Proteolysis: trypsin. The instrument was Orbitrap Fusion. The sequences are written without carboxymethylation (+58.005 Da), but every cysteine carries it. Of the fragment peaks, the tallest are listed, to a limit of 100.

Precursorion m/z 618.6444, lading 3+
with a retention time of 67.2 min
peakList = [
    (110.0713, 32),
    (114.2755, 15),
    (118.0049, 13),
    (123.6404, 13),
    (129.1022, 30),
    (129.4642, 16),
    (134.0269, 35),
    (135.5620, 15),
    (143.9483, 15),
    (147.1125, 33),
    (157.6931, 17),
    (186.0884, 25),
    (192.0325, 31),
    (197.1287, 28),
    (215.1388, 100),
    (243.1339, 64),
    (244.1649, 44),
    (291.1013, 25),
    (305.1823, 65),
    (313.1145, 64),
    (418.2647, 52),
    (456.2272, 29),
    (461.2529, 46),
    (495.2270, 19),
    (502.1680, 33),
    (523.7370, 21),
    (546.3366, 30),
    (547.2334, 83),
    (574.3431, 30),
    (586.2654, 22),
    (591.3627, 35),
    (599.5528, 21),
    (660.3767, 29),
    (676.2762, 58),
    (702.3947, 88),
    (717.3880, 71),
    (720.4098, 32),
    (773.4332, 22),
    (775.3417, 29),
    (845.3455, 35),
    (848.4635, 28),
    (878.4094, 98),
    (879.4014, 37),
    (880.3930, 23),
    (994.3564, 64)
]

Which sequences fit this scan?
1) EIVHIQAGQCGNQIGTK (near certain)

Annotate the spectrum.
110.0713,immonium H
129.1022,y1-H2O
147.1125,y1
186.0884,GQ internal
215.1388,a2
243.1339,b2
305.1823,y3
418.2647,y4
461.2529,b4-H2O
495.2270,y9-NH3++
523.7370,y10-NH3++
574.3431,b5-H2O
660.3767,y6
702.3947,b6-H2O
717.3880,y7
720.4098,b6
773.4332,b7-H2O
848.4635,b8
878.4094,y8

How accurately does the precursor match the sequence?
Compared with the calculated m/z (618.6440), the error amounts to +0.7 ppm.